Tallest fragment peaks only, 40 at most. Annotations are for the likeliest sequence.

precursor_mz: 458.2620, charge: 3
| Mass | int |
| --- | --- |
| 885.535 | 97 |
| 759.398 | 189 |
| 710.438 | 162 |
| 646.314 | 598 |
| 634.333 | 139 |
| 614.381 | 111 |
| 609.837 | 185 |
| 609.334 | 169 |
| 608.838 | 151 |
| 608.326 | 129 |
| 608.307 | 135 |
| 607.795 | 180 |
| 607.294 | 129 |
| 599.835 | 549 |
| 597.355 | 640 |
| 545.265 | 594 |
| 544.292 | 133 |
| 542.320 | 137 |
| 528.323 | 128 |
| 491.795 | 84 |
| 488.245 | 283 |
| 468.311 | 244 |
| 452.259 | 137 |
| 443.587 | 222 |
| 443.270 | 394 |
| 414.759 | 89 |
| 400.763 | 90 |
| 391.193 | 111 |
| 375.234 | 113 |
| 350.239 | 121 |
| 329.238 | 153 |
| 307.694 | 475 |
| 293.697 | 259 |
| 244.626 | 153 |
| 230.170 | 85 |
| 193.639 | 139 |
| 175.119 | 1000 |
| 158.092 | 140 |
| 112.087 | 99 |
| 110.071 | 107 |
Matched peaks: 112.087 immonium R-NH3, 158.092 y1-NH3, 175.119 y1, 193.639 b1++, 230.170 intact tag, 244.626 y4++, 307.694 b3++, 391.193 y3, 414.759 b5++, 443.270 b6++, 452.259 parent-H2O+++, 468.311 b2-NH3, 488.245 y4, 491.795 b7++, 542.320 b8++, 545.265 y5, 597.355 b3-NH3, 599.835 b9++, 614.381 b3, 646.314 y6, 710.438 b4-NH3, 759.398 y7, 885.535 b6
Best candidate: (tmt)-RVEITGPTDR (confidence 99%)
Modifications: a TMT 6/10/11-plex tag on the N-terminus; Molecular formula: C55[13C]4H102N17[15N]O19; Monoisotopic mass: 1371.7673 Da; Explained intensity: 72%; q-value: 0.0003; From protein: Malate synthase (CTHT_0012510, G0S166); Taxon: Chaetomium thermophilum; Neutral mass: 1371.764 Da; Stretches of unproven order: V2-E3

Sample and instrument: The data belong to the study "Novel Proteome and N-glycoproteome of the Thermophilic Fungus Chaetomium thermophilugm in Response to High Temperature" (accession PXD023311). This one is from Thermochaetoides thermophila. Conditions of this sample: strain: CGMCC 3.17990; material: mycelium; medium: CCM medium; time: 3 days growth; temperature: 30, 50 and 55 °C mixed in one TMT set; fraction: 1. Digestion was done with trypsin. Mass spectrometer: Q Exactive Plus. Fragmentation method: HCD.